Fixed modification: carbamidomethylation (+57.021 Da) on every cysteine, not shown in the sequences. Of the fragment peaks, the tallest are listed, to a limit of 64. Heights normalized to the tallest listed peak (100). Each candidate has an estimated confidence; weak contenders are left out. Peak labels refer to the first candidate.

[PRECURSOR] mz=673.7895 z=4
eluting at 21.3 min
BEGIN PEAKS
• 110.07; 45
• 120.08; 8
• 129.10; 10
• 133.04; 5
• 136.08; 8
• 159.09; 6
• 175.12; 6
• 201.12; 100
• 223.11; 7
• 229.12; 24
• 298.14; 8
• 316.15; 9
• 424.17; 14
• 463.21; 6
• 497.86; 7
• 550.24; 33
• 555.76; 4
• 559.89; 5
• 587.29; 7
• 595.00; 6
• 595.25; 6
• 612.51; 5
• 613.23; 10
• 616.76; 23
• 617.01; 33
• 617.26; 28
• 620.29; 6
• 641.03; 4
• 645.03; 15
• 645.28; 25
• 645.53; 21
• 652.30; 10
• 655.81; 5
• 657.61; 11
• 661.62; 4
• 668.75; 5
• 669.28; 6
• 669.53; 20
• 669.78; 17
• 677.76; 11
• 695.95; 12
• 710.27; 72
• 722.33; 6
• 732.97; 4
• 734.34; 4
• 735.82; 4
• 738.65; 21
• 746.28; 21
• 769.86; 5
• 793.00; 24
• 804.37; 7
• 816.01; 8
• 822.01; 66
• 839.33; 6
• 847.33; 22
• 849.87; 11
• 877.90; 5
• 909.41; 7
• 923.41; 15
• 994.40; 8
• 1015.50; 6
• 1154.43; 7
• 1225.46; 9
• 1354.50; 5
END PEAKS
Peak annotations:
| m/z | ion |
|---|---|
| 175.12 | y1 +R |
| 463.21 | y3 +QC |
| 550.24 | y4 +S |
| 710.27 | y5 +C |
| 847.33 | y6 +H |
| 424.17 | y6^2 |
| 994.40 | y7 +F |
| 1154.43 | y8 +C |
| 1225.46 | y9 +A |
| 613.23 | y9^2 |
| 1354.50 | y10 +E |
| 677.76 | y10^2 |
| 746.28 | y11^2 +H |
| 497.86 | y11^3 |
| 839.33 | y12^2 +W |
| 559.89 | y12^3 |
| 657.61 | y14^3 +RH |
| 695.95 | y15^3 +D |
| 738.65 | y16^3 +K |
| 793.00 | y17^3 +Y |
| 595.00 | y17^4 |
| 822.01 | y18^3 +S |
| 616.76 | y18^4 |
| 645.03 | y19^4 +L |
| 229.12 | b2 +DL |
| 316.15 | b3 +S |
| 722.33 | b6 +YKD |
| 1015.50 | b8 +RH |
| 734.34 | b11^2 +WHE |
| 769.86 | b12^2 +A |
| 849.87 | b13^2 +C |
| 923.41 | b14^2 +F |
| 661.62 | b15^3 +H |
| 668.75 | y10-18^2 |
| 298.14 | b3-18 |
| 201.12 | a2 |
| 669.28 | precursor-18^4 |
| 669.53 | precursor-17^4 |
| 110.07 | immonium H |
| 120.08 | immonium F |
| 133.04 | immonium C(cam) |
| 136.08 | immonium Y |
| 159.09 | immonium W |
| 595.25 | y17^4 13C |
| 617.01 | y18^4 13C |
| 617.26 | y18^4 13C2 |
| 645.28 | y19^4 13C |
| 645.53 | y19^4 13C2 |
| 669.78 | precursor-17^4 13C |
Candidate: DLSYKDRHWHEACFHCSQCR [almost certain, 99%]
PTMs: only the fixed ones
Theoretical neutral mass: 2691.1278 Da
Error: +0.4 ppm
Cleavages seen: 17 of 19
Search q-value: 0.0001
Taxon: Homo sapiens

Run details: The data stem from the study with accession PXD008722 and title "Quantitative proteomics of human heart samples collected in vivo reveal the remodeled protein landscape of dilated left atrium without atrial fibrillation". The sample was prepared from Homo sapiens. Experimental condition: material: right atrium biopsy; clinical group: mitral valve regurgitation; fraction: 3. The protease here was trypsin. For these measurements the instrument was Q Exactive and fragmentation was done by HCD.